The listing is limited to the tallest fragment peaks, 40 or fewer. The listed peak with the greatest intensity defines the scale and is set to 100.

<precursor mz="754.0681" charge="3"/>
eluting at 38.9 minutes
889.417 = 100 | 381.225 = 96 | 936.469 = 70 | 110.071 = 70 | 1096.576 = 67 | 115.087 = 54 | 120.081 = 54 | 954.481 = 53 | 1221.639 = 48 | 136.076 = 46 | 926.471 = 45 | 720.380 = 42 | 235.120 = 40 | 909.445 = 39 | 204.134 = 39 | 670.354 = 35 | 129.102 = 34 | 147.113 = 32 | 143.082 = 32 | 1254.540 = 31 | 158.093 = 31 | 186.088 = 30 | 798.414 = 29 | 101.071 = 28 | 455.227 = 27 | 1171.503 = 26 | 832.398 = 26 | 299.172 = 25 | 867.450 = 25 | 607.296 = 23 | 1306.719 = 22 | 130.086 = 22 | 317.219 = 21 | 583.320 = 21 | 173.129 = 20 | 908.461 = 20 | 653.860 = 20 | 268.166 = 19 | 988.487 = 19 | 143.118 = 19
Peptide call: NAINHGIFSPLGIQQSHELGK
P(correct): 99%
Calculated mass: 2259.1760 Da
Precursor mass error: +2.9 ppm
Cleavages seen: 15 of 20
Neutral mass: 2259.182 Da
Cleavage: one end was not made by the enzyme
Fragment matches:
889.417 = 100 n/a | 381.225 = 96 n/a | 936.469 = 70 b9-H2O | 110.071 = 70 immonium H | 1096.576 = 67 y10 | 115.087 = 54 n/a | 120.081 = 54 immonium F | 954.481 = 53 b9 | 1221.639 = 48 b12 | 136.076 = 46 n/a | 926.471 = 45 y8 | 720.380 = 42 b7 | 235.120 = 40 n/a | 909.445 = 39 y8-NH3 | 204.134 = 39 y2 | 670.354 = 35 y6 | 129.102 = 34 y1-H2O | 147.113 = 32 y1 | 143.082 = 32 n/a | 1254.540 = 31 n/a | 158.093 = 31 a2 | 186.088 = 30 b2 | 798.414 = 29 y7 | 101.071 = 28 immonium Q | 455.227 = 27 y8-NH3^2 | 1171.503 = 26 n/a | 832.398 = 26 n/a | 299.172 = 25 b3 | 867.450 = 25 b8 | 607.296 = 23 b6 | 1306.719 = 22 y12 | 130.086 = 22 y1-NH3 | 317.219 = 21 y3 | 583.320 = 21 y5 | 173.129 = 20 n/a | 908.461 = 20 y8-H2O | 653.860 = 20 y12^2 | 268.166 = 19 internal PLG | 988.487 = 19 n/a | 143.118 = 19 n/a

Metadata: Digestion of the proteins employed trypsin. Fragmentation = HCD.